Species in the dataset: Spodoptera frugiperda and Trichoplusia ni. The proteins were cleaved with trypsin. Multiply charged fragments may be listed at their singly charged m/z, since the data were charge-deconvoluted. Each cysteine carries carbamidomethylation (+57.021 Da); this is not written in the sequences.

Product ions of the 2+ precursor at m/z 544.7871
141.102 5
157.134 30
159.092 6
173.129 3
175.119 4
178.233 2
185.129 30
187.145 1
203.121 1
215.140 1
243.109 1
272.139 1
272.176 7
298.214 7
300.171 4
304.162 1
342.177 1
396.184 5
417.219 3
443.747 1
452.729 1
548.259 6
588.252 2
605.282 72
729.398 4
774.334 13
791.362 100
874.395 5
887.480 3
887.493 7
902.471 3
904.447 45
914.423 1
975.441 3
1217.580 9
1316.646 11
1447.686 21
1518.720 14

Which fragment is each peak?
- y6, 791.362
- y5, 605.282
- y7, 904.447
- b2, 185.129
- a2, 157.134
- y6-NH3, 774.334
- internal IW-CO, 272.176
- b3, 298.214
- immonium W, 159.092
- y4, 548.259
- y6++, 396.184
- y1, 175.119
- internal IW, 300.171
- y3, 417.219
- y5-NH3, 588.252
- y7++, 452.729
- y2-NH3, 272.139
- internal QN, 243.109

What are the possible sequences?
AIIWGMQNR
Chance of being right: 99%
Also possible: none

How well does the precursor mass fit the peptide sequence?
Compared with the calculated m/z (544.7871), the error amounts to 0.0 ppm.

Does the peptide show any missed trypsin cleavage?
None.

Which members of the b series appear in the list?
b2 and b3.